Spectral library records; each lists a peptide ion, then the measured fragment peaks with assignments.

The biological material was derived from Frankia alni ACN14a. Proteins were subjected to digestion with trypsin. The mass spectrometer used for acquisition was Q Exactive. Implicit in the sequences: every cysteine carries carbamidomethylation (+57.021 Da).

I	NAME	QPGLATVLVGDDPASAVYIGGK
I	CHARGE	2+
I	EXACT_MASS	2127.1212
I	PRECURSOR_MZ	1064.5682
"mz","height","Annotation"
"962.531","100","y10"
"1249.607","85","y13"
"632.340","83",""
"533.272","83",""
"351.203","72",""
"537.303","72","y5"
"379.197","69","b4-NH3"
"450.234","68","b5-NH3"
"261.156","67","y3"
"1055.563","54","p-H2O++"
"1461.760","49","y15"
"1348.677","45","y14"
"551.283","43","b6-NH3"
"374.241","37","y4"
"1148.595","36","b12-H2O"
"1184.628","34",""
"636.372","27","y6"
"1077.557","25","y11"
"650.357","24","b7-NH3"
"861.520","23","b9-H2O"
"763.442","23","b8-NH3"
"649.367","20","b7-H2O"
"208.108","19","b2-H2O"
"794.446","18","y8"
"713.308","18",""
"762.454","18","b8-H2O"
"707.411","15","y7"
"1661.874","15","y17"
"1006.495","15",""
"378.214","15","b4-H2O"
"422.240","14",""
"1560.830","14","y16"
"449.251","13","b5-H2O"
"989.461","13",""
"238.118","13",""
"876.373","13",""
"589.298","12","int(PASAVY)"
"702.375","12",""
"1033.566","12","b11-H2O"
"204.134","12","y2"
"339.203","12","int(PGLA)"
"604.348","12",""
"780.463","11","b8"
"1192.589","11","y12"
"879.533","11","b9"
"745.424","11",""
"426.234","11","int(PASAV)"
"667.380","10","b7"
"1088.529","10",""
"521.308","10",""
"728.877","9",""
"550.300","9","b6-H2O"
"623.326","9",""
"254.150","9",""
"925.464","8",""
"539.318","8","int(PGLATV)"
"812.381","8",""
"1732.916","8","y18"
"1166.604","8","b12"
"1573.831","8","b17-H2O"
"268.166","7","int(PGL)"
"1474.759","7","b16-H2O"
"325.186","7",""
"507.254","7",""
Chance of being right: 0.99

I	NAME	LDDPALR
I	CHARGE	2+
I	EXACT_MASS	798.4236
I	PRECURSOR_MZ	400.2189
"mz","height","Annotation"
"86.097","100","imm. L/I"
"456.293","85","y4"
"129.103","21",""
"175.119","20","y1"
"201.124","19","a2"
"229.118","15","b2"
"183.113","13",""
"571.321","11","y5"
"72.082","9",""
"70.066","8","imm. P"
"228.650","8","y4++"
"488.284","8",""
"644.372","6",""
"157.134","6","int(AL-CO)"
"359.241","6","y3"
"136.076","6",""
"157.097","5",""
"344.146","4","b3"
"268.645","4",""
"84.081","4",""
"686.350","4","y6"
"439.265","3","y4-NH3"
"115.087","3",""
"169.097","3","int(PA)"
"110.072","3",""
"416.261","3",""
"120.081","2",""
"193.098","2",""
"232.141","2",""
"271.175","2","y2-NH3"
"288.203","2","y2"
"391.729","2",""
"214.120","2",""
"158.093","2","y1-NH3"
"417.249","2",""
"143.082","2",""
"545.310","2",""
"143.118","2",""
"303.178","2",""
"185.129","2","int(AL)"
"215.139","2",""
"418.994","1",""
"438.284","1","y4-H2O"
"101.071","1",""
"185.166","1",""
"84.045","1",""
"282.182","1","int(PAL)"
"284.126","1","int(DPA)"
Chance of being right: 0.99

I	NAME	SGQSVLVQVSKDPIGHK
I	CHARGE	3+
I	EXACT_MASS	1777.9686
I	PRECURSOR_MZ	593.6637
"mz","height","Annotation"
"941.440","100",""
"551.330","90","y5"
"355.070","83",""
"753.935","73","y14++"
"145.061","67","b2"
"217.137","60",""
"660.884","59","y12++"
"169.134","58",""
"881.484","58","y8"
"980.552","51","y9"
"604.343","49","y11++"
"300.191","41","int(SVL)"
"273.119","34","b3"
"940.437","34",""
"162.087","31",""
"185.165","30","int(VL-CO)"
"285.009","28",""
"1108.610","28","y10"
"554.810","28","y10++"
"228.134","27","int(VQ)"
"546.298","27","y10-NH3++"
"710.418","26","y13++"
"539.975","26",""
"666.357","25","y6"
"1072.479","24",""
"213.160","24","int(VL)"
"816.430","23",""
"1091.588","23","y10-NH3"
"342.142","22","b4-H2O"
"187.107","22","int(SV)"
"539.642","21",""
"129.102","21","y1-H2O"
"186.087","20","int(GQ)"
"739.383","20",""
"175.119","19",""
"545.804","19","y10-H2O++"
"809.455","19","y15-NH3++"
"239.095","18",""
"171.113","18","int(IG)"
"245.131","17",""
"299.062","17",""
"738.383","17",""
"341.219","16","int(LVQ)"
"794.453","16","y7"
"715.389","16",""
"173.128","16",""
"956.550","15",""
"1207.679","14","y11"
"360.152","13","b4"
"147.113","13","y1"
"575.314","13",""
"270.181","12",""
"399.261","12","int(SVLV)"
"540.302","12",""
"973.506","12",""
"490.777","12","y9++"
"284.171","12","y2"
"411.222","12",""
"770.440","11",""
"854.408","11",""
"159.113","11","int(SV-CO)"
"341.189","11",""
"533.321","11",""
"985.442","10",""
Chance of being right: 0.99